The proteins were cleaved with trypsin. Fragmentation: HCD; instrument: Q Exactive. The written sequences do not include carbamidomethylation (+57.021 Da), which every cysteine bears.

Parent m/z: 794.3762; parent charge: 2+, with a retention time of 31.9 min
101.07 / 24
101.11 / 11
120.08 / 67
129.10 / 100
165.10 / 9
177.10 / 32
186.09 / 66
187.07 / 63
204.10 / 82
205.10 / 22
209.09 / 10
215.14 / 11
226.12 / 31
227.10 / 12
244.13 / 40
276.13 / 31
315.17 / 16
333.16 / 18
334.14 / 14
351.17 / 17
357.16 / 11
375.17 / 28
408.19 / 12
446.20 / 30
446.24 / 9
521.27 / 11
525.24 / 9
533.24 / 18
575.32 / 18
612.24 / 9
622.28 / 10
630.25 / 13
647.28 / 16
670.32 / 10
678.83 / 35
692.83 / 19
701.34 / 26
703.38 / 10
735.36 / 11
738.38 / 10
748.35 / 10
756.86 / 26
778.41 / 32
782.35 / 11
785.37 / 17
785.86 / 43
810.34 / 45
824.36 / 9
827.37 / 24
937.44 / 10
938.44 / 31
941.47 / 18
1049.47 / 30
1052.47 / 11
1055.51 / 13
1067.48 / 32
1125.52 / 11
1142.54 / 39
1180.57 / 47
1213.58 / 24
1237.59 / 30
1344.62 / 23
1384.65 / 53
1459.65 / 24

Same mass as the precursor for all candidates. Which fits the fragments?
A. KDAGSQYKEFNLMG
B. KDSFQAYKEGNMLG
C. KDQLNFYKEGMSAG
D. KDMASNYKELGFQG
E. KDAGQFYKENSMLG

(D)
Matched b and y ion counts: 5 for A, 4 for B, 4 for C, 24 for D and 5 for E.

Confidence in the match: 99%
Peak assignments:
101.07 imm Q
101.11 a1
120.08 imm F
177.10 internal-GF-CO
186.09 y2-H2O
187.07 y2-NH3
204.10 y2
205.10 internal-GF
226.12 b2-H2O
227.10 b2-NH3
244.13 b2
276.13 internal-FQ
333.16 y3-H2O
334.14 y3-NH3
351.17 y3
357.16 b3-H2O
375.17 b3
408.19 y4
446.20 b4
446.24 internal-LGFQ
521.27 y5
525.24 b9-H2O++
533.24 b5
630.25 b6-NH3
647.28 b6
692.83 b12++
748.35 b13-NH3++
756.86 b13++
778.41 y7
782.35 a7
785.37 prec-H2O++
785.86 prec-NH3++
810.34 b7
938.44 b8
941.47 y8
1049.47 b9-H2O
1055.51 y9
1067.48 b9
1125.52 y10-NH3
1142.54 y10
1180.57 b10
1213.58 y11
1237.59 b11
1344.62 y12
1384.65 b12
1459.65 y13